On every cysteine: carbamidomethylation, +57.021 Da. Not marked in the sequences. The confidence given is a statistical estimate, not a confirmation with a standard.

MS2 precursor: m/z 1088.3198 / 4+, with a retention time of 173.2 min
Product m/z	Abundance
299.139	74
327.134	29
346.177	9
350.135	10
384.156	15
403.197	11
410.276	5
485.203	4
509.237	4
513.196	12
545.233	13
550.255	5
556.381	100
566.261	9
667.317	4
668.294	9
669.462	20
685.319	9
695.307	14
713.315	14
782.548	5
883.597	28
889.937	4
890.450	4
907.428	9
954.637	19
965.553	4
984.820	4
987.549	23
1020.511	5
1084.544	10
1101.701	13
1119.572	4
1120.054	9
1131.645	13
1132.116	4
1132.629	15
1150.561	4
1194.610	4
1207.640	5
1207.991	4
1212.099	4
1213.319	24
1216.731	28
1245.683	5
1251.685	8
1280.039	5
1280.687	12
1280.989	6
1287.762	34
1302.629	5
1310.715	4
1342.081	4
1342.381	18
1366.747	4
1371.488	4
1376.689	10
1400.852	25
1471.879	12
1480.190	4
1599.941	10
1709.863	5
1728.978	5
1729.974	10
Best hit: YYGESLPFGQDSFKIENIGYLSIEQALADFATLIPALKK
Est. probability: 90%
PTMs: none
Formula: C204H309N45O60
Precursor mass error: -0.2 ppm
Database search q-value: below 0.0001
Observed mass: 4349.250 Da
Residues the ladder does not order: S5-L6, P7-I18, G19-I23, P35-K39
Fragment annotation: 299.139 -> a2, 327.134 -> b2, 350.135 -> internal YGE, 384.156 -> b3, 410.276 -> internal PALK, 485.203 -> a4, 513.196 -> b4, 545.233 -> internal PFGQD, 556.381 -> y5, 669.462 -> y6, 685.319 -> a6, 695.307 -> b6-H2O, 713.315 -> b6, 782.548 -> y7, 883.597 -> y8, 954.637 -> y9, 1101.701 -> y10, 1131.645 -> y21++, 1213.319 -> y33+++, 1216.731 -> y11, 1280.039 -> y35+++, 1287.762 -> y12, 1302.629 -> b23-H2O++, 1400.852 -> y13, 1471.879 -> y14, 1599.941 -> y15, 1728.978 -> y16

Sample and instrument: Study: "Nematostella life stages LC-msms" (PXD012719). organism=Nematostella vectensis. The proteins underwent trypsin digestion. How were the spectra acquired? On Q Exactive, using HCD.